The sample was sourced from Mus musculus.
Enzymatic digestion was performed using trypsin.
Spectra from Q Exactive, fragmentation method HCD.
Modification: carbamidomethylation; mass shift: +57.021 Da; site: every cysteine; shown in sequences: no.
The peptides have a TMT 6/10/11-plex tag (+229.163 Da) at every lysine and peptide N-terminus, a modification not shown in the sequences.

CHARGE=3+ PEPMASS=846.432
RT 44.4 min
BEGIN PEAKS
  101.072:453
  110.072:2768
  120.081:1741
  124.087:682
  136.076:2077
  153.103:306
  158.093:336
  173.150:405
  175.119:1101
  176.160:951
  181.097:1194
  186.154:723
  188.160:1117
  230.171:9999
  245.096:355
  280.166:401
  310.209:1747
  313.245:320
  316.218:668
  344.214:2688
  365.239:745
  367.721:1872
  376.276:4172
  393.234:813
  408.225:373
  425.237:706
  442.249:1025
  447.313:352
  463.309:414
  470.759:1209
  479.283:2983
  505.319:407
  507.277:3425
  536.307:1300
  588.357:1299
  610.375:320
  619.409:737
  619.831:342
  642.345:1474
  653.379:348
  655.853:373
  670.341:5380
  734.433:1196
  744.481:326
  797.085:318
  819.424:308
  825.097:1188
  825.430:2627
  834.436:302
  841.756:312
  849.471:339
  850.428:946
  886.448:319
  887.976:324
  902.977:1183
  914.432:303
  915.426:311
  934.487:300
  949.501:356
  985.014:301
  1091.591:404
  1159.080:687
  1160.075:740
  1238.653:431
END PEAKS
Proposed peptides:
1. NYYPM[+15.9949]VQSAFIEDDKSR	99%
Formula: C107[13C]8H175N25[15N]2O35S
Monoisotopic mass: 2536.2674 Da
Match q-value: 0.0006
Species: Mus musculus
Observed mass: 2536.274 Da
Order taken from the database: P4-M5, V6-A9, I11-E12, K15-S16
Assigned peaks: imm Q at 101.07 | imm F at 120.08 | imm Y at 136.08 | y(1)-NH3 at 158.09 | y(1) at 175.12 | whole tag at 230.17 | internal PM[+15.9949] at 245.10 | y(3)^2+ at 310.21 | a(1) at 316.22 | b(1) at 344.21 | y(4)^2+ at 367.72 | y(5)^2+ at 425.24 | a(2) at 479.28 | b(2) at 507.28 | y(3) at 619.41 | y(8)^2+ at 619.83 | a(3) at 642.35 | b(3) at 670.34 | y(4) at 734.43 | p-CH4SO^3+ at 825.10 | p-CH4SO^3+ isotope at 825.43 | y(5) at 849.47 | b(5)-CH4SO at 850.43 | b(5) at 914.43 | y(14)^2+ at 934.49 | b(6)-CH4SO at 949.50 | y(7) at 1091.59 | y(8) at 1238.65